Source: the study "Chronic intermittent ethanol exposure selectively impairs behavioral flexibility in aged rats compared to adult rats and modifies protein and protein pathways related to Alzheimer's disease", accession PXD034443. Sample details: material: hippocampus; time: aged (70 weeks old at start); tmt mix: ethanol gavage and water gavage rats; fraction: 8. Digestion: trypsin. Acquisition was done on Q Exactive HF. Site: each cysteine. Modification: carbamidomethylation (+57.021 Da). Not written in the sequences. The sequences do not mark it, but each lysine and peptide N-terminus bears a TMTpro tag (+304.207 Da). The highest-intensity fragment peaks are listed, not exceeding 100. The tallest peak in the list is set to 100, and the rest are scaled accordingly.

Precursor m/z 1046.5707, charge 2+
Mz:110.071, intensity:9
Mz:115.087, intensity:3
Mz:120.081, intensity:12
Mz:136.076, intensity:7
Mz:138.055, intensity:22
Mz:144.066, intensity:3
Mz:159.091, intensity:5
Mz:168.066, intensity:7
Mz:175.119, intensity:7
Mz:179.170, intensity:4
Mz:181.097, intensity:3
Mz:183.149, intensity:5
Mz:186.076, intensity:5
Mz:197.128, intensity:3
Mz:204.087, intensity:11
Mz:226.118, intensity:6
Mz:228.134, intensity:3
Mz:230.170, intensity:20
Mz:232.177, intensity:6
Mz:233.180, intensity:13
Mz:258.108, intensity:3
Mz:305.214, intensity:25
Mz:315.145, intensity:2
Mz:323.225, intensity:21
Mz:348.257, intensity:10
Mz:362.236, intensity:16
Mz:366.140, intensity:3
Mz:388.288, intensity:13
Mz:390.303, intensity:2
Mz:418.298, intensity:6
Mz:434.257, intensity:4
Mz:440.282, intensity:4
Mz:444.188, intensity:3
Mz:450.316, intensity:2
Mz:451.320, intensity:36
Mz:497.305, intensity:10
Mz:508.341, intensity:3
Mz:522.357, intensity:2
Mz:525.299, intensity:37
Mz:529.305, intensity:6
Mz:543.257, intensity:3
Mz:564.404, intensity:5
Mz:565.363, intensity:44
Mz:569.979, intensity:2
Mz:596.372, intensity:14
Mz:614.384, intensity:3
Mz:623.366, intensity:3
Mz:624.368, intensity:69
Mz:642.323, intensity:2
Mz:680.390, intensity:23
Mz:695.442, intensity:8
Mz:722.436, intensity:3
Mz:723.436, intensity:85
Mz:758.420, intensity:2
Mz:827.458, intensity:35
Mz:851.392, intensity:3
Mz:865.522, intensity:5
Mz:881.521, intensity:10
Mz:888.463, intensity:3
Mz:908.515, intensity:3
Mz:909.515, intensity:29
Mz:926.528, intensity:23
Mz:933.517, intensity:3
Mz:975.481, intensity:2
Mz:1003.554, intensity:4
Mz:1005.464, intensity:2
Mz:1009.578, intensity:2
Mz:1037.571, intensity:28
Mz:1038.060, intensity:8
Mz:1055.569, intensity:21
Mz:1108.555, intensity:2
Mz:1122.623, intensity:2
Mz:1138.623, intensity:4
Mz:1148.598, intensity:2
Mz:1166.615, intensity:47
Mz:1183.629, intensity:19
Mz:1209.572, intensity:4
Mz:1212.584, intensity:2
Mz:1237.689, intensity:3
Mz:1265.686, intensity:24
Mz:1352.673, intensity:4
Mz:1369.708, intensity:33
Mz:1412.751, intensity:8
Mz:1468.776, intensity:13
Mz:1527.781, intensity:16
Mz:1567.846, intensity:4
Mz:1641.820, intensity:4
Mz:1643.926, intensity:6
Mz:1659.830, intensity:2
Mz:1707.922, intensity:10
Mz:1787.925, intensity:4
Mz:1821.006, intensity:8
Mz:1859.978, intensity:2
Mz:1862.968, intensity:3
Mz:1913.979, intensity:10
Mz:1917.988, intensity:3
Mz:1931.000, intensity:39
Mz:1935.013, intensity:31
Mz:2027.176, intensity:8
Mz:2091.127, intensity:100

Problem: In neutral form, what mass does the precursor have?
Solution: 2091.127 Da, found by subtracting 1.00728 from the m/z and multiplying the difference by 2.

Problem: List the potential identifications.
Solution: GYVVWQEVFDNK, probability 0.99

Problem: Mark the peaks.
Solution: 451.320 y1 +K | 565.363 y2 +N | 680.390 y3 +D | 827.458 y4 +F | 926.528 y5 +V | 1055.569 y6 +E | 1183.629 y7 +Q | 1369.708 y8 +W | 1468.776 y9 +V | 1567.846 y10 +V | 362.236 b1 +G | 525.299 b2 +Y | 624.368 b3 +V | 723.436 b4 +V | 909.515 b5 +W | 1037.571 b6 +Q | 1166.615 b7 +E | 1265.686 b8 +V | 1412.751 b9 +F | 1527.781 b10 +D | 1641.820 b11 +N | 908.515 y5-H2O | 1352.673 y8-NH3 | 1148.598 b7-H2O | 497.305 a2 | 596.372 a3 | 695.442 a4 | 881.521 a5 | 1009.578 a6 | 1138.623 a7 | 1237.689 a8 | 1038.060 parent-NH3 2+ | 258.108 internal QE | 315.145 internal WQ | 444.188 internal WQE | 543.257 internal VWQE | 120.081 imm(F) | 136.076 imm(Y) | 159.091 imm(W) | 305.214 cleaved tag

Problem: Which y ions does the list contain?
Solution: y1, y2, y3, y4, y5, y6, y7, y8, y9 and y10.